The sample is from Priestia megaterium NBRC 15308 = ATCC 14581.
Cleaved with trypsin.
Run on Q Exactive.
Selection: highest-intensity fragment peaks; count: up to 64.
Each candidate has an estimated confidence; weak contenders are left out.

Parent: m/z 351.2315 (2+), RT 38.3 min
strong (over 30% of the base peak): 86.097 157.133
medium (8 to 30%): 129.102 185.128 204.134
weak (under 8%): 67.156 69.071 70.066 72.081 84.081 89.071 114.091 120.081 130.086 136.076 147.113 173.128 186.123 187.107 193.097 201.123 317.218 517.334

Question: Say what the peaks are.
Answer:
- immonium K-NH3, 84.081
- immonium L/I, 86.097
- y(1)-H2O, 129.102
- y(1)-NH3, 130.086
- y(1), 147.113
- a(2), 157.133
- internal IS-CO, 173.128
- b(2), 185.128
- y(2)-H2O, 186.123
- y(2)-NH3, 187.107
- internal IS, 201.123
- y(2), 204.134
- y(3), 317.218
- y(5), 517.334

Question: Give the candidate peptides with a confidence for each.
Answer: AISLLGK, 0.95

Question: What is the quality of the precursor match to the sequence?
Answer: Theory gives m/z 351.2314; the error is then +0.2 ppm.

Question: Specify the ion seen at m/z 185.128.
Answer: m/z 185.128 is identified as b(2), representing the first 2 residues (AI), charge 1+.